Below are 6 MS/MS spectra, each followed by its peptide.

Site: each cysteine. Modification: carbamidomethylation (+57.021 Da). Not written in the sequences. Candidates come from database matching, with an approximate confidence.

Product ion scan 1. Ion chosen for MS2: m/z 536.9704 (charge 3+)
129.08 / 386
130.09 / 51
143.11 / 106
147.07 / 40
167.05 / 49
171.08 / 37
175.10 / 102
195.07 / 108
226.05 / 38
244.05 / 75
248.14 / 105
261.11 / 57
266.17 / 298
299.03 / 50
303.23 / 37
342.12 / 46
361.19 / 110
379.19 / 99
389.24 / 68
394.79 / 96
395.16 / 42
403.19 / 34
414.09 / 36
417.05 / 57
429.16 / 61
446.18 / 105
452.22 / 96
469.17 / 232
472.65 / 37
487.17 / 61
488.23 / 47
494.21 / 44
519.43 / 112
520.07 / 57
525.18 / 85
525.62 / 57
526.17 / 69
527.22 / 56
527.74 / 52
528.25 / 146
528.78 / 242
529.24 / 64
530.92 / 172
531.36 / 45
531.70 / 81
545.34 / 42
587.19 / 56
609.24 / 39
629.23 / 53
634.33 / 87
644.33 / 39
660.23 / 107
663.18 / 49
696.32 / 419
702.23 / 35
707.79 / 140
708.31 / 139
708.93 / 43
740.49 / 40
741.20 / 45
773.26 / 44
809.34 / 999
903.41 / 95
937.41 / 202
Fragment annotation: 129.08 (y1-H2O); 147.07 (y1); 167.05 (a2); 195.07 (b2); 261.11 (y3); 342.12 (b3); 389.24 (y4); 530.92 (precursor-H2O+++); 634.33 (y11++); 707.79 (y12++)
Likeliest peptide: GHFHRVVIHHKGGK
Confidence in the match: fairly high

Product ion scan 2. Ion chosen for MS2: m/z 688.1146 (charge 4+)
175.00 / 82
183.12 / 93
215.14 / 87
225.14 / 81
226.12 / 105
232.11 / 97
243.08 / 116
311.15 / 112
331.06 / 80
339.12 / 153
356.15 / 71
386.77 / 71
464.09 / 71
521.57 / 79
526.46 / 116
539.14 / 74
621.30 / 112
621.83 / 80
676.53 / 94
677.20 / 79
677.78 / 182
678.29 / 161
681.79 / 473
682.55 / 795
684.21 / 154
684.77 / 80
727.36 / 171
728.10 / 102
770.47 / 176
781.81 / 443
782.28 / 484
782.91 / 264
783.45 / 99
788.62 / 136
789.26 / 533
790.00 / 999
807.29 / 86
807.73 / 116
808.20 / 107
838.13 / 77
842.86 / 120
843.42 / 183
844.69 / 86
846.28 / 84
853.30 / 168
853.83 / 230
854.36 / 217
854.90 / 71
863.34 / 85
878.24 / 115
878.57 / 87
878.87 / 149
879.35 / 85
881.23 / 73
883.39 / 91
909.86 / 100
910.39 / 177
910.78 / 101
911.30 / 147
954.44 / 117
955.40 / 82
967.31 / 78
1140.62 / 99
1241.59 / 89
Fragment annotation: 677.78 (y13++); 727.36 (y14++); 770.47 (y7); 807.73 (y15++); 843.42 (y16++); 863.34 (b8-H2O); 878.87 (y17++); 881.23 (b8); 883.39 (y8); 954.44 (y9); 955.40 (y9 M+1); 1140.62 (y11); 1241.59 (y12)
Likeliest peptide: AAINTYCSLAACVLTSVAISSALHKK
Confidence in the match: fairly high

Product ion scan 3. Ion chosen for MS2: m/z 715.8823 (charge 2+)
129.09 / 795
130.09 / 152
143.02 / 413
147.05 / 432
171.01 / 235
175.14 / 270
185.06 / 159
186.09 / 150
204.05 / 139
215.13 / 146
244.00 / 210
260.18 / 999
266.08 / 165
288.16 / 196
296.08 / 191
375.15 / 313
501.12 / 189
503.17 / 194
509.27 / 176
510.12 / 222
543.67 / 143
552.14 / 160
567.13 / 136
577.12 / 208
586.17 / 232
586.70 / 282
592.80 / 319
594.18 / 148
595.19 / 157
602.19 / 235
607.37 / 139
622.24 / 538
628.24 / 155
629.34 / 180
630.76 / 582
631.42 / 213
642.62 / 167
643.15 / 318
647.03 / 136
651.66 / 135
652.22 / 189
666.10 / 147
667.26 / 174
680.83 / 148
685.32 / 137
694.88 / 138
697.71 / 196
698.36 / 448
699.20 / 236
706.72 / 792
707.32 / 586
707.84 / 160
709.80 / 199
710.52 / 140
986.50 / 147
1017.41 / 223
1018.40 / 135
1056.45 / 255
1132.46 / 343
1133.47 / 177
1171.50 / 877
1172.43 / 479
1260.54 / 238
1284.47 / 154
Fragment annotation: 129.09 (y1-H2O); 143.02 (a2); 147.05 (y1); 171.01 (b2); 260.18 (y2); 375.15 (y3); 501.12 (b5); 503.17 (y4); 509.27 (y9++); 586.17 (b11++); 630.76 (y11++); 706.72 (precursor-H2O++); 1017.41 (y9); 1018.40 (y9 M+1); 1056.45 (b10); 1132.46 (y10); 1133.47 (y10 M+1); 1171.50 (b11); 1172.43 (b11 M+1); 1260.54 (y11); 1284.47 (b12)
Likeliest peptide: AVQDSAERAKDLK
Confidence in the match: high

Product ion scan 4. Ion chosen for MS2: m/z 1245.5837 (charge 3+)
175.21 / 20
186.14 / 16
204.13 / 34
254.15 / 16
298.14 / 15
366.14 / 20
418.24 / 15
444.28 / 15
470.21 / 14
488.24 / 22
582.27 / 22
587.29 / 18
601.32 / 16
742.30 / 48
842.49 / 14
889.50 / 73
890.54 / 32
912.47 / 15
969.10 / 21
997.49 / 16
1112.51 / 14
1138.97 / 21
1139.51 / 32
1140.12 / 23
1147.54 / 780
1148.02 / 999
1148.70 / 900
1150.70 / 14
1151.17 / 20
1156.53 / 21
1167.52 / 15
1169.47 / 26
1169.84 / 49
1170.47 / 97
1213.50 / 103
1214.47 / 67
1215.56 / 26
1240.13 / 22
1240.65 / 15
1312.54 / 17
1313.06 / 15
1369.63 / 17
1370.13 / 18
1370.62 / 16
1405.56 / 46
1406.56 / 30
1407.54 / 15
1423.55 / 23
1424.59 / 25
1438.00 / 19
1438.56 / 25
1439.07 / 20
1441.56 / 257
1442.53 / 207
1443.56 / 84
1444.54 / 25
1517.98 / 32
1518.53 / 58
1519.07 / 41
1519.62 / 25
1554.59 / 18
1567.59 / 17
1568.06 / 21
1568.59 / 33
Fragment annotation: 889.50 (y8); 890.54 (y8 M+1); 1148.02 (y19++); 1169.84 (y30+++); 1213.50 (b11); 1214.47 (b11 M+1); 1441.56 (b13); 1442.53 (b13 M+1); 1518.53 (y25++); 1568.06 (y26++)
Likeliest peptide: LDGPFAVCHDTLDPRPFLEQCVYDLCVVGGER
Confidence in the match: fairly high

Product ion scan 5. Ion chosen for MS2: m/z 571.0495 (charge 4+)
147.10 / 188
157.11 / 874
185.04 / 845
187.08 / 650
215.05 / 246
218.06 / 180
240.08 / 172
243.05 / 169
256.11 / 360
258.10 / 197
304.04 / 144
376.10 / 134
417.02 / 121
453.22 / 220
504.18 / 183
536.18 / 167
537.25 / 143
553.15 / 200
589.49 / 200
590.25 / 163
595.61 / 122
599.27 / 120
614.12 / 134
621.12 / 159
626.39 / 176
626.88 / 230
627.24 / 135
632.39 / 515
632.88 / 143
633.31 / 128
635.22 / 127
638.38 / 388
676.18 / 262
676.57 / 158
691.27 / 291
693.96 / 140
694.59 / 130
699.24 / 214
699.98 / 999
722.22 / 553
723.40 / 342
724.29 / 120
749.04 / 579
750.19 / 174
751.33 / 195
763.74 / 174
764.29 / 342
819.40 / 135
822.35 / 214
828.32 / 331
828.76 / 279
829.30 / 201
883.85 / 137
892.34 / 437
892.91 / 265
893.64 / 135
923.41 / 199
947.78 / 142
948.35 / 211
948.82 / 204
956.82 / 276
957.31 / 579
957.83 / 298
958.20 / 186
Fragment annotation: 147.10 (y1); 157.11 (a2); 185.04 (b2); 256.11 (b3); 258.10 (y2-NH3); 376.10 (y3); 599.27 (y10++); 626.39 (b6); 638.38 (y16+++); 699.24 (y12++); 764.29 (y13++); 828.32 (y14++); 892.34 (y15++); 957.31 (y16++)
Likeliest peptide: LAALEQEEAEAREKVTHTQK
Confidence in the match: high

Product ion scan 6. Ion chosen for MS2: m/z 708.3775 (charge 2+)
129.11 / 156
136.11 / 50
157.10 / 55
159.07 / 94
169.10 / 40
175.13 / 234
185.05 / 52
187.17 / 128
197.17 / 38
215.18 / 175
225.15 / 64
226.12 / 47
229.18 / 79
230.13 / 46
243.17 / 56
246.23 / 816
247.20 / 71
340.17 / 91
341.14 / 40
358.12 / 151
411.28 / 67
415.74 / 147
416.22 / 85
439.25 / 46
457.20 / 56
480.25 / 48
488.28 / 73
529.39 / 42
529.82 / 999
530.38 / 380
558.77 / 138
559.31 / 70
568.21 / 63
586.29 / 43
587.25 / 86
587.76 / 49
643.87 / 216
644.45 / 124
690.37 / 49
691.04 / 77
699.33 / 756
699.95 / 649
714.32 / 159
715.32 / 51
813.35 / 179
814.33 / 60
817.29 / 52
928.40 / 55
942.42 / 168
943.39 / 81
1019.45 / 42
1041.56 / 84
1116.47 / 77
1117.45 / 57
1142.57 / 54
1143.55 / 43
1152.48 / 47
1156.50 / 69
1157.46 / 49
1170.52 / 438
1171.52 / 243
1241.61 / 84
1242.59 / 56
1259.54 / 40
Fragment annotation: 157.10 (y1-H2O); 175.13 (y1); 215.18 (a2); 225.15 (b2-H2O); 229.18 (y2-NH3); 243.17 (b2); 246.23 (y2); 340.17 (b3-H2O); 358.12 (b3); 415.74 (y7++); 439.25 (b4-H2O); 457.20 (b4); 480.25 (y8++); 488.28 (y4); 529.82 (y9++); 568.21 (b5-H2O); 586.29 (b5); 587.25 (y10++); 643.87 (y11++); 644.45 (y5); 699.33 (precursor-H2O++); 714.32 (y6-NH3); 715.32 (y6-NH3 M+1); 928.40 (b8); 942.42 (y8-NH3); 943.39 (y8-NH3 M+1); 1041.56 (b9); 1142.57 (a10); 1170.52 (b10); 1171.52 (b10 M+1); 1241.61 (b11); 1242.59 (b11 M+1)
Likeliest peptide: ELDVEVSRLEAR
Confidence in the match: high

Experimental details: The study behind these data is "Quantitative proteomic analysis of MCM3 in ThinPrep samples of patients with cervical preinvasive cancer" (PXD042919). Source organism: Homo sapiens. Pilot clinical proteomics study testing whether proteins measured in residual ThinPrep cervical cytology samples (notably MCM3 and EVPL) can discriminate women with no lesion (NILM), ASC-US and low-grade lesion or worse (≥LSIL). These runs are the label-free DDA shotgun analyses of individual patient ThinPrep samples, measured in monthly batches on two Orbitrap instruments; targeted PRM was used for quantification. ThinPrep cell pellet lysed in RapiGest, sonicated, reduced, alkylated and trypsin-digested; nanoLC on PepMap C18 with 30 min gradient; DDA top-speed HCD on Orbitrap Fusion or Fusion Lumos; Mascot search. Peptides were generated by digestion with trypsin. Fragment masses are of low resolution, good to about 0.5 m/z.